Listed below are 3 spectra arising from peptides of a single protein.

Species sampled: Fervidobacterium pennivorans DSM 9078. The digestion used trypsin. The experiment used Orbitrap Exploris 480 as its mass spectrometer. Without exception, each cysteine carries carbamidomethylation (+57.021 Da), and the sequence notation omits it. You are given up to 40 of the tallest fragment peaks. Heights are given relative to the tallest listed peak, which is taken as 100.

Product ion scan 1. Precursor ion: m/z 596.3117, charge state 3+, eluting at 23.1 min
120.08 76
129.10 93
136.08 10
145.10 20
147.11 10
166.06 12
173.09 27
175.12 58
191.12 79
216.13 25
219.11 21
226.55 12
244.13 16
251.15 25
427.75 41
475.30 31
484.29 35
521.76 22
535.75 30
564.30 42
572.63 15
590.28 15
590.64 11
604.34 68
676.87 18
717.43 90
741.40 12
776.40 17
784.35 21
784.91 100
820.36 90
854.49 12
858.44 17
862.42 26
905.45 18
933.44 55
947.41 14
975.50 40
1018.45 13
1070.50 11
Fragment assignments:
ion	m/z
y13++	784.91
b7	820.36
y6	717.43
a2	191.12
F immonium	120.08
y5	604.34
y1	175.12
b8	933.44
y7++	427.75
y8++	484.29
y4	475.30
b9++	535.75
internal TA	173.09
internal IH	251.15
b2	219.11
internal TA-CO	145.10
y11++	676.87
a8	905.45
y13-NH3++	776.40
y14++	858.44
y14+++	572.63
y7	854.49
y12++	741.40
b9	1070.50
precursor-NH3+++	590.64
Shortlist: {"AFSENRDIHLETAKR": "high, 99%"}

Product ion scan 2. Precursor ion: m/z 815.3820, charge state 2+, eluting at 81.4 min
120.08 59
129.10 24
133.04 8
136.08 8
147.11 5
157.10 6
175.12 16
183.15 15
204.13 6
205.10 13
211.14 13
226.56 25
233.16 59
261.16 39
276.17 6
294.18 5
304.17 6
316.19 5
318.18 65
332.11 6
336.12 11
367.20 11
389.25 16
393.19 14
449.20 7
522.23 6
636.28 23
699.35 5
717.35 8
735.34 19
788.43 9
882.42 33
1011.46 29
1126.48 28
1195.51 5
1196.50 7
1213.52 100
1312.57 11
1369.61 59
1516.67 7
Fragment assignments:
ion	m/z
y10	1213.52
b3	318.18
a2	233.16
y12	1369.61
F immonium	120.08
b2	261.16
y7	882.42
y8	1011.46
y9	1126.48
internal GV-CO	129.10
y5	636.28
y6	735.34
y1	175.12
y3	393.19
internal FG	205.10
y10-NH3	1196.50
y13	1516.67
y4	522.23
internal FGV	304.17
internal SDE	332.11
internal GV	157.10
y10-H2O	1195.51
Shortlist: {"IFGVSDEFVNESMR": "high, 99%"}

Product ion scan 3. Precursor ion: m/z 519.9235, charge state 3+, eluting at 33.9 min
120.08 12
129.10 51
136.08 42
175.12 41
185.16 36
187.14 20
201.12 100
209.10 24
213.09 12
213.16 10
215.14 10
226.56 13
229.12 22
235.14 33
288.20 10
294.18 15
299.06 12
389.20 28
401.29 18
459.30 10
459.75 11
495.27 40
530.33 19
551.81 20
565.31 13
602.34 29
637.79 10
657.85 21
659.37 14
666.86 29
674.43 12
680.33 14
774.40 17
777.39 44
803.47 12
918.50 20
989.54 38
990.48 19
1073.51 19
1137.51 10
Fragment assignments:
ion	m/z
y1	175.12
a2	185.16
y4	530.33
y8	990.48
y9-CH4SO	1073.51
y3	401.29
y6	774.40
y5	659.37
y2	288.20
y10++	637.79
b2	213.16
y9	1137.51
Shortlist: {"VLAHM[Oxidation]SEDEELIR": "high, 99%"}

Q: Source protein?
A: DNA polymerase I (polA, H9UAM5).

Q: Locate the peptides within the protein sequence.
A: VLAHMSEDEELIR (685-697), AFSENRDIHLETAKR (698-712), IFGVSDEFVNESMR (713-726).

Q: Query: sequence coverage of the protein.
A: Of the 897 residues in the protein, the peptides cover 42, or 5%.